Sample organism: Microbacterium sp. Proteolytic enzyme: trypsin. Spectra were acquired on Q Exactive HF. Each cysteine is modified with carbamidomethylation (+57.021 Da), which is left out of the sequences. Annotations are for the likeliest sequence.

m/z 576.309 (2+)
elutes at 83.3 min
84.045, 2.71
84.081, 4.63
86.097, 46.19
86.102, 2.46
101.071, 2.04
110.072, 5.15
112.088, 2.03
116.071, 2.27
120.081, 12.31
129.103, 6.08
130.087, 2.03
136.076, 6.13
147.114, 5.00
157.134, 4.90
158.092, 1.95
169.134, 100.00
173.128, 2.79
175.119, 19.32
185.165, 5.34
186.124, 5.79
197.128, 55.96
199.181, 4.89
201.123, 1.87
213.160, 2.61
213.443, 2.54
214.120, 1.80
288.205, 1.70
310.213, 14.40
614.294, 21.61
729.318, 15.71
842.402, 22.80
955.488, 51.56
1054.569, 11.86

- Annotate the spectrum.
  y(1) +R at 175.119 | y(4) +YFE at 614.294 | y(5) +D at 729.318 | y(6) +L at 842.402 | y(7) +L at 955.488 | b(2) +PV at 197.128 | b(3) +L at 310.213 | y(1)-NH3 at 158.092 | a(2) at 169.134 | internal VL-CO at 185.165 | internal VL at 213.160 | imm(E-H2O) at 84.045 | imm(L/I) at 86.097 | imm(R-NH3) at 112.088 | imm(F) at 120.081 | imm(Y) at 136.076

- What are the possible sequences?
  - PVLLDYFER (prob. 99%)